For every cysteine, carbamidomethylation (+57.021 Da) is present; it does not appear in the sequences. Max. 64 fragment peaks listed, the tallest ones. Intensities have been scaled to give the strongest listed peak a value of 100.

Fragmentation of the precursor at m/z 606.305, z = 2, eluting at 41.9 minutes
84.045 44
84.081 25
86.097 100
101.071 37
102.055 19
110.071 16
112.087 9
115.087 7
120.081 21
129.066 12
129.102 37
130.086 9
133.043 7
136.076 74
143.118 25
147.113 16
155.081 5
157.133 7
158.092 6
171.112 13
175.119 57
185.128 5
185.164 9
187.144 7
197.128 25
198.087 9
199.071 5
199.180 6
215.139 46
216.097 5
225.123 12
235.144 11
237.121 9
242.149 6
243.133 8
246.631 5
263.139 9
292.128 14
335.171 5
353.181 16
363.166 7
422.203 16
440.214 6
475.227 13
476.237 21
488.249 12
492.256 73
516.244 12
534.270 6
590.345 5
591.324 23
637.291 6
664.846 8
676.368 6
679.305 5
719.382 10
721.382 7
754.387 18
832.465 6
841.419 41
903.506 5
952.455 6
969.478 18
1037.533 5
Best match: EIQSYVPGYR, probability 0.99
Chemical formula: C55H82N14O17 | Calculated monoisotopic mass: 1210.5982 Da | Intensity explained: 66% | Cleavages seen: 6 of 9
What each peak is: y1 175.12; y4 492.26; y5 591.32; y6 754.39; y7 841.42; y8 969.48; b2 243.13; y1-NH3 158.09; y4-NH3 475.23; y8-NH3 952.46; y8-H2O++ 476.24; b2-H2O 225.12; b3-H2O 353.18; b4-H2O 440.21; a1 102.06; a2 215.14; int(PG) 155.08; int(VP) 197.13; int(QS-H2O) 198.09; int(QS) 216.10; int(YV-CO) 235.14; int(IQ) 242.15; int(YV) 263.14; E-H2O immonium 84.05; L/I immonium 86.10; Q immonium 101.07; R-NH3 immonium 112.09; Y immonium 136.08

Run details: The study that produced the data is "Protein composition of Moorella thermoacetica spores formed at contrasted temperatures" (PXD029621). Sampled organism(s): Moorella thermoacetica ATCC 39073. Sample details: strain: ATCC 39073; material: spores; treatment: sporulation at 55 °C; medium: meat liver agar; extract: total spore protein extract. Digest: trypsin. Mass spectrometer: Exactive Plus. Fragmentation method: HCD.